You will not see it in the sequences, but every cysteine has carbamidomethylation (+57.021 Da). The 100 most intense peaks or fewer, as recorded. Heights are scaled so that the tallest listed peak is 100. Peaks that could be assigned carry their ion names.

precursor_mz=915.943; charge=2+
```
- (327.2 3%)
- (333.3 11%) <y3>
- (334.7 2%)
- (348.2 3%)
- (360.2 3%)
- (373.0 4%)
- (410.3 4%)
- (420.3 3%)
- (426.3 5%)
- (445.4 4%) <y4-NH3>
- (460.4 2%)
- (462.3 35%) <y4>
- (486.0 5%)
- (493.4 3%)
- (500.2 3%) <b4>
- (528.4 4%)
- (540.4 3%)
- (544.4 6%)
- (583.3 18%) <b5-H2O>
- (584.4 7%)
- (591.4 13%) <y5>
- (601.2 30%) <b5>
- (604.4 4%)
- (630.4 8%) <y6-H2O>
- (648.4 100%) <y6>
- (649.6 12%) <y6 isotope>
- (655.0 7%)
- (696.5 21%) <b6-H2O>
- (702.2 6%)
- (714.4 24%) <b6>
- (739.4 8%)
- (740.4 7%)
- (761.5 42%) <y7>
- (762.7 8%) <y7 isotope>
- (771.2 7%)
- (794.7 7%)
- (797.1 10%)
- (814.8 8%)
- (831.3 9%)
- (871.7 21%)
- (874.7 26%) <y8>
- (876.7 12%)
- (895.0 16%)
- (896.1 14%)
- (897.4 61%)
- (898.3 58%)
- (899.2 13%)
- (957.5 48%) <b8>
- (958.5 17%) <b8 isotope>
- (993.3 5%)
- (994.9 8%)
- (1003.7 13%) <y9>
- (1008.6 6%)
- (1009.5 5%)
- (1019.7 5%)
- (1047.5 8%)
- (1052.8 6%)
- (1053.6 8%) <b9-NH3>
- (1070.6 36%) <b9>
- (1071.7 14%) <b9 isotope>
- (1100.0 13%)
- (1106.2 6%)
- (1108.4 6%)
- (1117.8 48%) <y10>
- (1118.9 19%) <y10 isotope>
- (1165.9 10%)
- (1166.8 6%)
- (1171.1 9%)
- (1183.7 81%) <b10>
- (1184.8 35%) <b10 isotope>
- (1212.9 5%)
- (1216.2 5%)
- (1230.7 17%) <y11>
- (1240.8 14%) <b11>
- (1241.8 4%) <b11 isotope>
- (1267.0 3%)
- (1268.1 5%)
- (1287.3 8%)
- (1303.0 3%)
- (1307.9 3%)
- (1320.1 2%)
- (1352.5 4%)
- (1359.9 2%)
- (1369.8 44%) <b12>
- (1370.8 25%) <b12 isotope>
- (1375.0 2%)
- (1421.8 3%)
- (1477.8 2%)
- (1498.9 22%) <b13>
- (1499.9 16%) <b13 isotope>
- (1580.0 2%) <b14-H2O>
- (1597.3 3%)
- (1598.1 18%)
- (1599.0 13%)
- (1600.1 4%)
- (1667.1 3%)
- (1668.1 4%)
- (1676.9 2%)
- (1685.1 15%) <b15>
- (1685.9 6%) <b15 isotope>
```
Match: CLEN(-nh3)TLNELLGEEVSK
Assignment confidence: likely, 70%
Other possibilities: anything else [long shot, 30%]

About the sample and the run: The specimen is from Populus tremula x Populus alba. The sample: strain: INRA 717-1B4; material: leaf; extract: chitin bead affinity pull-down, SDS-PAGE gel slice in-gel tryptic digest. The protease here was trypsin. Recorded on LTQ Orbitrap Velos. Fragment tolerance: 0.5 m/z.